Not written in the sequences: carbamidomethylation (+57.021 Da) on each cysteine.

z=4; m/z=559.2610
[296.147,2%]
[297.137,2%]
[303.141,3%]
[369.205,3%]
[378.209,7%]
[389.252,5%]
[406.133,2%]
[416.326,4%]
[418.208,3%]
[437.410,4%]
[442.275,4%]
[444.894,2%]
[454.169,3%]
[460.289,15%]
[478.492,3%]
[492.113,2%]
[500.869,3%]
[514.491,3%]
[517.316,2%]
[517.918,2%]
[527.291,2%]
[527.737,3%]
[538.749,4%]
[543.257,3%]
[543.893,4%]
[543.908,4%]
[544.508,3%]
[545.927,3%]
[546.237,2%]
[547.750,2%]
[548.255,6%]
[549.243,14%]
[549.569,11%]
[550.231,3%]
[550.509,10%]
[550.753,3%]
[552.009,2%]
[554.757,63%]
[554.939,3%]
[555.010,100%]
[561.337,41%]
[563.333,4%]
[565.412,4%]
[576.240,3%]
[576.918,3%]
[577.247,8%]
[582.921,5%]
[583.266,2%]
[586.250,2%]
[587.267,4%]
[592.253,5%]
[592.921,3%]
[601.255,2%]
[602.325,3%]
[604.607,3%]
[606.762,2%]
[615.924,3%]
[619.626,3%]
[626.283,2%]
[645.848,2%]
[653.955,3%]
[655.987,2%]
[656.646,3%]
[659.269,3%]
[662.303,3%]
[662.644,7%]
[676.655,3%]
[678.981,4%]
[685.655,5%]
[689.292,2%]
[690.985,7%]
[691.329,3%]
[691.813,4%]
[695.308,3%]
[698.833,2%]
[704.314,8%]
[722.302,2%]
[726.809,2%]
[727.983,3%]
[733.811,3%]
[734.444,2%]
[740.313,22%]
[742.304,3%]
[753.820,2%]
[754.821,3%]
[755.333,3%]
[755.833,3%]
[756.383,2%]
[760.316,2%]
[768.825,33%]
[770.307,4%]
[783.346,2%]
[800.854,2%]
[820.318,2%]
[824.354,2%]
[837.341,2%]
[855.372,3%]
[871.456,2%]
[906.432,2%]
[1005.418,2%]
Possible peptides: not identified
Measured neutral mass: 2233.015 Da

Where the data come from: The digesting enzyme was trypsin. Mass spectrometer used: timsTOF Pro.